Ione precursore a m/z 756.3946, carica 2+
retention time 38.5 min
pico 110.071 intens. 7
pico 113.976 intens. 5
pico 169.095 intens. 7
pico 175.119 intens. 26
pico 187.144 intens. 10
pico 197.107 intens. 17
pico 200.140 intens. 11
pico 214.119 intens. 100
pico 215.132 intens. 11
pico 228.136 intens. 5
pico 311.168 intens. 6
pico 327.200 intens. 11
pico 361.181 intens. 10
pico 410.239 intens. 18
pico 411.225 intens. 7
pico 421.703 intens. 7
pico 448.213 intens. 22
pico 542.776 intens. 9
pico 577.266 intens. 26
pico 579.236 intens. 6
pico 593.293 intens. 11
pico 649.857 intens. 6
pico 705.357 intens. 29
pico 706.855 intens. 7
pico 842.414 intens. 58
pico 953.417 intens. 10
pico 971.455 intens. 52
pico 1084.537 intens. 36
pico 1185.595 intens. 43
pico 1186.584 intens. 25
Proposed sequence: VNITLEHKESGER, probability 99%
Modified residues: none
Formula: C63H106N20O23
Monoisotopic mass: 1510.7740 Da
Precursor error: +0.4 ppm
Intensity explained: 83%
Cleavages seen: 11 of 12
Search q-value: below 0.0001
Organism: Streptococcus pneumoniae
Measured neutral mass: 1510.775 Da
Annotated peaks:
214.119  b2
842.414  y7
971.455  y8
1185.595  y10
1084.537  y9
705.357  y6
577.266  y5
175.119  y1
448.213  y4
410.239  b4-H2O
327.200  b3
593.293  y10++
200.140  int(NI-CO)
361.181  y3
542.776  y9++
110.071  immonium H
706.855  y12++
421.703  y7++
411.225  b4-NH3
228.136  int(NI)

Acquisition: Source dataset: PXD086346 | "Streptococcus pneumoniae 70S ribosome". The sample derives from Streptococcus pneumoniae TIGR4. Recorded for this sample: strain: TIGR4; material: purified 70S ribosome; extract: in-gel trypsin digest, three gel slices. The proteins had been digested by trypsin. The measurements were made on Q Exactive HF.